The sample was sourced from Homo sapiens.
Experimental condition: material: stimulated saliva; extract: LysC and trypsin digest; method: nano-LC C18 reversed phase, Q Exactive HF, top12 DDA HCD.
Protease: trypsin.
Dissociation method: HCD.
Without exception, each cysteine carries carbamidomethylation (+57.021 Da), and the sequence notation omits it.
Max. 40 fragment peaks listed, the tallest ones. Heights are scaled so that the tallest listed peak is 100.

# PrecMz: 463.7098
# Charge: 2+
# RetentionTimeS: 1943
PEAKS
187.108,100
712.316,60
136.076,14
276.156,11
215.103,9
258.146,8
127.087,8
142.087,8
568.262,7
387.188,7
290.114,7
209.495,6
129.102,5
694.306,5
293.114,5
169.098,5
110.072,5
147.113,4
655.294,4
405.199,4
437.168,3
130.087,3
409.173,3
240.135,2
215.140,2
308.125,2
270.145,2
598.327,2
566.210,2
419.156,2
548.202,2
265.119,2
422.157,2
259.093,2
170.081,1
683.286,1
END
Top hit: DVGSYQ(deam)EK (secure, 99%)
Modifications: deamidation on Q6; Molecular formula: C39H59N9O17; Precursor mass error: +2.3 ppm; Bond coverage: 6 of 7; Order not shown by the fragments: D1-V2
Peak labels:
y1-H2O 129.10
y1-NH3 130.09
immonium Y 136.08
y1 147.11
a2 187.11
b2 215.10
y2-H2O 258.15
internal Q(deam)E 259.09
internal YQ(deam)-CO 265.12
y2 276.16
internal GSY-H2O 290.11
internal YQ(deam) 293.11
internal GSY 308.13
y3-H2O 387.19
y3 405.20
internal YQ(deam)E 422.16
internal GSYQ(deam) 437.17
y4 568.26
y5 655.29
y6-H2O 694.31
y6 712.32